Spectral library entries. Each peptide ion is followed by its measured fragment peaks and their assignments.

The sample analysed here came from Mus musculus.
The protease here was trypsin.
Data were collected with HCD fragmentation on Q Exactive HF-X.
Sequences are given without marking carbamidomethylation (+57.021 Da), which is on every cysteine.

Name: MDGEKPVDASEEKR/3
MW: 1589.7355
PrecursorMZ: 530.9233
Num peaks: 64
102.055 61 immonium E
104.053 171 immonium M
112.087 23 immonium R-17
129.103 341
136.076 88
143.082 615
147.077 24
147.113 24
171.077 296
175.119 103 y1
201.070 24
215.923 176
219.080 42 a2
226.155 27
240.135 38
247.075 65 b2
256.153 26
272.173 28
303.214 50 y2
303.945 84
324.669 38 y5^2+
355.166 32
360.188 57 y6^2+
361.183 114
383.679 22
412.180 51
416.215 28
432.256 39 y3
440.200 22
448.897 34 y12^3+
473.553 31
473.884 56
483.232 31
490.227 76
502.233 25
502.728 39
506.736 25
507.730 25
511.233 68
511.567 108
515.764 60 y9^2+
524.916 27 precursor-18^3+
525.247 46 precursor-17^3+
561.302 37 y4
579.809 68 y10^2+
596.279 128
624.782 33
643.990 49
648.332 57 y5
653.294 162
672.843 80 y12^2+
700.821 32
701.306 87
709.677 27
709.819 890
710.320 999
710.689 28
719.372 42 y6
730.353 118 y13^2+
730.857 124 y13^2+ 13C
766.348 66
823.360 135
834.396 51 y7
1030.520 155 y9
Probability correct: 90%